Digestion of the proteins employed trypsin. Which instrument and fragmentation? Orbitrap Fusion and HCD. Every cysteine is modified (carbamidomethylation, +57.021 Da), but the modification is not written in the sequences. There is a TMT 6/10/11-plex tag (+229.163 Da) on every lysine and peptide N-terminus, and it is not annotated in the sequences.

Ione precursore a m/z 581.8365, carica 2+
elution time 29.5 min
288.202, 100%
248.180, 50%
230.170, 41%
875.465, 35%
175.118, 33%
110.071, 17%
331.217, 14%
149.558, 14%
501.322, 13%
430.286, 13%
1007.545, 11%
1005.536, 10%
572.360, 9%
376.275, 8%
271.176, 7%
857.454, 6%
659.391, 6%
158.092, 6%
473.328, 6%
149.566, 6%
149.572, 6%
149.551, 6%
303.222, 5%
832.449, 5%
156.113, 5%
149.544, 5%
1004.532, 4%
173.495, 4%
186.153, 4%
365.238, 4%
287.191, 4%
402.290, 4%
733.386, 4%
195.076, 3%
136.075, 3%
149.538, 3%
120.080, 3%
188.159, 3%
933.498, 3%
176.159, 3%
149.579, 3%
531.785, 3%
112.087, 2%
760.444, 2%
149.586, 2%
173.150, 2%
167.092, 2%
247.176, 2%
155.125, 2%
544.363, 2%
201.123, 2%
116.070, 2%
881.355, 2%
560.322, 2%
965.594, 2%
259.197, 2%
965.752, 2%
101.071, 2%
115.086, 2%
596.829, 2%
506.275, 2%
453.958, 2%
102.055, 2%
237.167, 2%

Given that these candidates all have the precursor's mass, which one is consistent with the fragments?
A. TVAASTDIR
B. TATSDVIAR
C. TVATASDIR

Candidate A, TVAASTDIR. b and y ions with a match: 11 for A, 3 for B and 9 for C.

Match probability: 99%
Assignments: 288.202 -> y2; 230.170 -> cleaved tag; 875.465 -> b7; 175.118 -> y1; 331.217 -> b1; 501.322 -> b3; 430.286 -> b2; 572.360 -> b4; 271.176 -> y2-NH3; 857.454 -> b7-H2O; 659.391 -> b5; 158.092 -> y1-NH3; 473.328 -> a3; 303.222 -> a1; 832.449 -> y8; 402.290 -> a2; 733.386 -> y7; 112.087 -> R-NH3 immonium; 760.444 -> b6; 544.363 -> a4